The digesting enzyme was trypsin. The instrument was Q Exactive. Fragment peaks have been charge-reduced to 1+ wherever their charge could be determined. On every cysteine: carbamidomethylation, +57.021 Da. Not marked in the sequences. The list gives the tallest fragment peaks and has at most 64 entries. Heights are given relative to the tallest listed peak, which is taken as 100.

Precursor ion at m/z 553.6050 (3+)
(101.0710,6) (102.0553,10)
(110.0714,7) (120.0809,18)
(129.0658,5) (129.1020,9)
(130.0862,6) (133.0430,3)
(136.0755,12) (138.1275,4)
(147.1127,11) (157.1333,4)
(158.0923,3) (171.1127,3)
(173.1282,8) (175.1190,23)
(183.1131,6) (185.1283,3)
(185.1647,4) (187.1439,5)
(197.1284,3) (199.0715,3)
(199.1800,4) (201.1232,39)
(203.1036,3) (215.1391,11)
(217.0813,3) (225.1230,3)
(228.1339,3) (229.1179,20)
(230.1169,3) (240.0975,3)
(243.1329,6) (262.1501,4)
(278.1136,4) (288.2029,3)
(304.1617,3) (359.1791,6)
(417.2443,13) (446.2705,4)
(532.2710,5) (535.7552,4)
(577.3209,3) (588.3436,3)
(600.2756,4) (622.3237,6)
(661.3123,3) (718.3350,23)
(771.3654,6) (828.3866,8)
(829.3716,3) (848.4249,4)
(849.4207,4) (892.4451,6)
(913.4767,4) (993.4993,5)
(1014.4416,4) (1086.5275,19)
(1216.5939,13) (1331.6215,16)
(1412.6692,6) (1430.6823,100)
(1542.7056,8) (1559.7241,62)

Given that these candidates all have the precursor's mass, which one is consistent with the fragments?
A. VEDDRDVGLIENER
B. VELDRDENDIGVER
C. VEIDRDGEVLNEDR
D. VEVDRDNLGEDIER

D = VEVDRDNLGEDIER.

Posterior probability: 99%
Peak labels:
| m/z | ion |
|---|---|
| 102.06 | immonium E |
| 158.09 | y1-NH3+ |
| 171.11 | int(LG) |
| 175.12 | y1+ |
| 201.12 | a2+ |
| 215.14 | int(IE-CO) |
| 225.12 | int(IE-H2O) |
| 228.13 | int(NL) |
| 229.12 | b2+ |
| 243.13 | int(IE) |
| 304.16 | y2+ |
| 417.24 | y3+ |
| 532.27 | y4+ |
| 661.31 | y5+ |
| 718.34 | y6+ |
| 771.37 | y13-H2O++ |
| 828.39 | b7+ |
| 1216.59 | y10+ |
| 1331.62 | y11+ |
| 1412.67 | y12-H2O+ |
| 1430.68 | y12+ |
| 1542.71 | y13-NH3+ |
| 1559.72 | y13+ |